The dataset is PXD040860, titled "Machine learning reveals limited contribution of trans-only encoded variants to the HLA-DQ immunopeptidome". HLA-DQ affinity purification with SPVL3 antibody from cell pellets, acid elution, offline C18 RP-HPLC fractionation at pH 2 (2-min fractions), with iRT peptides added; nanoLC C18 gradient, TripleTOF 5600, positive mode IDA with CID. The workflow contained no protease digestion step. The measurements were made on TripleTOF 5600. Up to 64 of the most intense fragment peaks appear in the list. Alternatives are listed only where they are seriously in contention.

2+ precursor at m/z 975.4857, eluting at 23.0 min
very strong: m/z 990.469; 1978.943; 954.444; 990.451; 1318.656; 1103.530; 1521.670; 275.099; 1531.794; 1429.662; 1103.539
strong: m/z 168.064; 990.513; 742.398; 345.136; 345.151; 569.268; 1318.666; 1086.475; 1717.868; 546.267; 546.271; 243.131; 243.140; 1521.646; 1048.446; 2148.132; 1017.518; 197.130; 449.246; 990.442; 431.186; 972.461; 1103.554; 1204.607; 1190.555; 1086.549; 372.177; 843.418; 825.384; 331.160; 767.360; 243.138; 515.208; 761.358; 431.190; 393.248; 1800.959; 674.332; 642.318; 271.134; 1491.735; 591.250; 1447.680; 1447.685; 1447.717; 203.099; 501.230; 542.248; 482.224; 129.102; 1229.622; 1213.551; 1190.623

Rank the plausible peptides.
MAQKSQSTQISQELEEL - secure

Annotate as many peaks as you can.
{"990.469": "b9", "1318.656": "b12", "1429.662": "b13-H2O", "546.271": "b5", "243.131": "y2-H2O", "972.461": "b9-H2O", "1103.554": "b10", "372.177": "y3-H2O", "761.358": "b7", "674.332": "b6", "1491.735": "y13", "1447.685": "b13"}

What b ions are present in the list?
b5, b6, b7, b9, b10, b12 and b13.

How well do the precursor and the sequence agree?
Taking 975.4779 as the calculated m/z, the error equals +8.0 ppm.

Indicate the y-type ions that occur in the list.
y13.